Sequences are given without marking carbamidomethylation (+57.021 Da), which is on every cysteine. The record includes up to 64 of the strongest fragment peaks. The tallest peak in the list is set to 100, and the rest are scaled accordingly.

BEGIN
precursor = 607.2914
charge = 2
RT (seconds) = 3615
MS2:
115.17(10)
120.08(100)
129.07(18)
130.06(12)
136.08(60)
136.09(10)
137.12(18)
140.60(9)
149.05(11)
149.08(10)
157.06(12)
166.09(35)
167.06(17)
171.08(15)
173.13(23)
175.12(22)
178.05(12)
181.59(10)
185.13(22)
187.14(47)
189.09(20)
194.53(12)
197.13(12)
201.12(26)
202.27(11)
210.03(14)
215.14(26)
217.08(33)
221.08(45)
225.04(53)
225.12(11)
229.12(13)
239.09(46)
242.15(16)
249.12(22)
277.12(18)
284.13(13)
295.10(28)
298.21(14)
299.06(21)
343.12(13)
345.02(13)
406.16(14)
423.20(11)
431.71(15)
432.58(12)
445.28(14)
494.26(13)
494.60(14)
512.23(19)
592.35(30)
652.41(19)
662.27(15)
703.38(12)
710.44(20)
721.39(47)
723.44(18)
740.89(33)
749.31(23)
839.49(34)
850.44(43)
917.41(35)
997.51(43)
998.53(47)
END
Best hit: TDFEEFFLR[+10.0083]
Estimated confidence: 99%
Lower-ranked matches: none in contention
Modified residues: a heavy SILAC label on R9; Molecular formula: C51[13C]6H78N8[15N]4O17; Calculated monoisotopic mass: 1212.5691 Da; Error: -0.7 ppm; Bond coverage: 7 of 8; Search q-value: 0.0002; Protein match: Ubiquinol-cytochrome c reductase complex assembly factor 1 (UQCC1, Q9NVA1); Position in protein: 128-136; Residues the ladder does not order: T1-D2
Annotation: y1 (185.13), y2 (298.21), y3 (445.28), y4 (592.35), y5 (721.39), y6 (850.44), y7 (997.51), b2 (217.08), y5-H2O (703.38), a2 (189.09), int. FEE (406.16), immonium F (120.08)

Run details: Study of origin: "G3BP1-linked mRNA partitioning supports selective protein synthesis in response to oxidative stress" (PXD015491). organism=Homo sapiens. Sample conditions: strain: PC-3; material: cells; extract: streptavidin pull-down of APEX-biotinylated proteins; silac mix: light empty-vector APEX control and heavy APEX-G3BP1. Proteolysis: trypsin. Tandem mass spectra were obtained on Orbitrap Fusion Lumos by means of HCD fragmentation.